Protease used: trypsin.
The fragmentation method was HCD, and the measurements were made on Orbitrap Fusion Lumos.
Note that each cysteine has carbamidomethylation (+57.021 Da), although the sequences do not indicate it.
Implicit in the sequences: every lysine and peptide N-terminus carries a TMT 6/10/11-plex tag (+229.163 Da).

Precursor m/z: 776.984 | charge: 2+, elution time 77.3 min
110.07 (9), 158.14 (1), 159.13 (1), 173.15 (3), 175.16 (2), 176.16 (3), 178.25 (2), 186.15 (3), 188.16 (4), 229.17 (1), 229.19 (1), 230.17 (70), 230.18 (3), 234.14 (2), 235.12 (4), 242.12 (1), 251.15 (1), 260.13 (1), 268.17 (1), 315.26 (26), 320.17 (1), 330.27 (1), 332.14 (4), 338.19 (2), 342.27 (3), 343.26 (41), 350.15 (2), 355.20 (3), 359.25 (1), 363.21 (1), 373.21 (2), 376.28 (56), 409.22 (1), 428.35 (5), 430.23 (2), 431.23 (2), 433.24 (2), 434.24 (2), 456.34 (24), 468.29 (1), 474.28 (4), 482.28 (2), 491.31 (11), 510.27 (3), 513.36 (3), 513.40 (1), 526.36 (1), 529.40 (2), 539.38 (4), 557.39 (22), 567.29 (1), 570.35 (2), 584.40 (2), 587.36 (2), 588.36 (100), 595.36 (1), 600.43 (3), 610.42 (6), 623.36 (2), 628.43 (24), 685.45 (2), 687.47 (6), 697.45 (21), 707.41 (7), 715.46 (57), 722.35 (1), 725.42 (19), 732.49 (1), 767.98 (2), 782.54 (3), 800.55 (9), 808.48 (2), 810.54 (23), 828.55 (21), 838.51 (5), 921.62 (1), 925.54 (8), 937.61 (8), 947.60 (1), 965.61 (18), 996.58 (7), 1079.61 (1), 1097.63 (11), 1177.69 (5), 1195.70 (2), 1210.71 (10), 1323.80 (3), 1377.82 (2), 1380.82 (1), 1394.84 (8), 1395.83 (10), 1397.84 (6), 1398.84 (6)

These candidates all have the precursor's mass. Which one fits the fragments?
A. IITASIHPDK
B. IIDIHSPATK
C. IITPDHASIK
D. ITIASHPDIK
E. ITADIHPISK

Choice A (IITASIHPDK). b and y ions that find a matching peak: 17 for A, 6 for B, 8 for C, 10 for D and 4 for E.

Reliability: 99%
What each peak is: 588.36 y3, 230.17 cleaved tag, 715.46 b5, 376.28 y1, 343.26 b1, 315.26 a1, 628.43 b4, 456.34 b2, 810.54 b6-H2O, 557.39 b3, 828.55 b6, 697.45 b5-H2O, 725.42 y4, 965.61 b7, 1097.63 y8, 491.31 y2, 1210.71 y9, 110.07 imm(H), 800.55 a6, 925.54 y6, 937.61 a7, 707.41 y4-H2O, 996.58 y7, 687.47 a5, 610.42 b4-H2O, 1177.69 b9, 428.35 a2, 838.51 y5, 474.28 y2-NH3, 235.12 int(HP), 539.38 b3-H2O, 600.43 a4, 350.15 int(HPD), 529.40 a3, 767.98 precursor-H2O^2, 373.21 int(ITAS), 338.19 int(SIH), 570.35 y3-H2O, 242.12 int(TAS-H2O), 260.13 int(TAS), 320.17 int(SIH-H2O), 409.22 int(ASIH), 947.60 b7-H2O, 251.15 int(IH), 1079.61 y8-H2O, 359.25 y1-NH3